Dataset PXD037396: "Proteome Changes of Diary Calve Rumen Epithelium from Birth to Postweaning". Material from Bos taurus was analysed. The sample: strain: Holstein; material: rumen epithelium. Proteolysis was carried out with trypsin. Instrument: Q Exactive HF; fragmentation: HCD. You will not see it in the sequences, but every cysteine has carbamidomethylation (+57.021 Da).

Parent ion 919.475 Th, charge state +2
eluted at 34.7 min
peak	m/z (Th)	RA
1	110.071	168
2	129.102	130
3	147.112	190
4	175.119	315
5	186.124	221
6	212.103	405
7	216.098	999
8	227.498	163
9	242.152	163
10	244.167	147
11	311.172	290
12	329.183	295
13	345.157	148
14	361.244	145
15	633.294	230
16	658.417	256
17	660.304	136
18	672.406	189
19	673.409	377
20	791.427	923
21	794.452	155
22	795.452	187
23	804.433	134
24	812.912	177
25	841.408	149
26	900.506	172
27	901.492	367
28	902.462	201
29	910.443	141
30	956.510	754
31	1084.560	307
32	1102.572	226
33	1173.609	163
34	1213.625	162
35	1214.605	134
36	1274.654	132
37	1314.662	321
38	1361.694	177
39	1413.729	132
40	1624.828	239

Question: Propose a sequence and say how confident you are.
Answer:
- NVPNVTEQPLISAGENR: 99%

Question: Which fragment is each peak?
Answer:
y1: 175.12
a2: 186.12
b3: 311.17
y6: 633.29
y15(2+): 812.91
y9: 956.51
y10: 1084.56
y11: 1213.63
b12-H2O: 1274.65
y12: 1314.66
y13: 1413.73
y15: 1624.83
Apparently also in the isolation window: SQIFSTASDNQPTVTIK/2 at m/z 918.97, with y1 147.11, b2 216.10, b3 329.18, y3 361.24, y10 1102.57, y11 1173.61, y13 1361.69